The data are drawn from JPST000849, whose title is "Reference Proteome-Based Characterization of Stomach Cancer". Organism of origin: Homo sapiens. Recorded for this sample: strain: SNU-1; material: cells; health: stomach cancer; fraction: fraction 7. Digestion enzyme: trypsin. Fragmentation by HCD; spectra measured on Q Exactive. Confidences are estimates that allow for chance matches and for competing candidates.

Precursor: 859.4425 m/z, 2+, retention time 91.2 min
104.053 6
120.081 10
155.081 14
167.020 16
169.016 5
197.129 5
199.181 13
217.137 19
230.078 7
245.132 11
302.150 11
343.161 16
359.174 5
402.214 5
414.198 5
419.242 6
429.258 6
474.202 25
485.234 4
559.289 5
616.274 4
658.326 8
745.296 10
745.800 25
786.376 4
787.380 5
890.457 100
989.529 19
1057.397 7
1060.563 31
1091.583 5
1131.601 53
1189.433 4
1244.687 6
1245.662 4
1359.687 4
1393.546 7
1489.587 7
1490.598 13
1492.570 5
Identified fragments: y3 419.242, y8 890.457, y9 989.529, y10 1060.563, y11 1131.601, y12 1244.687, b2 245.132, b3 359.174, b4 474.202, b6 658.326, y3-NH3 402.214, a2 217.137, int(VP) 197.129, int(ND) 230.078, int(LND) 343.161, int(NDIA) 414.198, M immonium 104.053, F immonium 120.081
Leading candidate: MLNDIAAVPATAMPFR
Match confidence: 99%
Chemical formula: C76H124N20O21S2; Monoisotopic mass: 1716.8691 Da; Backbone bonds with an ion: 8 of 15; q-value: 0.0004; Protein match: Fatty acid synthase (FASN, P49327); Position in protein: 453-468; Protein's organism: Homo sapiens; Termini: one end was not made by the enzyme; Order taken from the database: M1-L2, P9-M13, P14-R16